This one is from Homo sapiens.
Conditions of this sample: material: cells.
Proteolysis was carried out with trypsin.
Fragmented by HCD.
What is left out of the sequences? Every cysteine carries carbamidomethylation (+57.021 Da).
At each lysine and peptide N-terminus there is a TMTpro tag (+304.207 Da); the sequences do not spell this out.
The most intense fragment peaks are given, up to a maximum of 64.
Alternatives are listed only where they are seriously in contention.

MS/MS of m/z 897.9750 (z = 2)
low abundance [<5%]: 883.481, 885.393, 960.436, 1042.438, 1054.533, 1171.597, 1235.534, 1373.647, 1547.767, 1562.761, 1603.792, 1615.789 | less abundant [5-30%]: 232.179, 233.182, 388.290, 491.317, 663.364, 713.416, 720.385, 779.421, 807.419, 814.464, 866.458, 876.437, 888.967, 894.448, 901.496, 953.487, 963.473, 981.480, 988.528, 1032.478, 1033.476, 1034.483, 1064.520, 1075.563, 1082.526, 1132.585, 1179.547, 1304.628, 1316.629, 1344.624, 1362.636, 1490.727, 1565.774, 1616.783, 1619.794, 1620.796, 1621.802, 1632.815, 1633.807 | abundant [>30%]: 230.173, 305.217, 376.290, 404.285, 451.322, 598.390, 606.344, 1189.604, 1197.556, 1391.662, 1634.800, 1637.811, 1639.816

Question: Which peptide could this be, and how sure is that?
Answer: VSDGGSSSTDFK
Chance of being right: 0.99
Other possibilities: nothing close

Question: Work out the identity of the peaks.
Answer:
598.390,y2
404.285,b1
606.344,b3
1197.556,b10
451.322,y1
1189.604,y9
305.217,intact tag
376.290,a1
1391.662,y11
713.416,y3
807.419,b6
901.496,y5
814.464,y4
491.317,b2
988.528,y6
894.448,b7
720.385,b5
981.480,b8
1344.624,b11
663.364,b4
888.967,precursor-H2O(2+)
1304.628,y10
1075.563,y7
1082.526,b9
1132.585,y8
779.421,a6
876.437,b7-H2O
1179.547,b10-H2O
1064.520,b9-H2O
963.473,b8-H2O
866.458,a7
953.487,a8
1316.629,a11
1373.647,y11-H2O
1171.597,y9-H2O
1054.533,a9
883.481,y5-H2O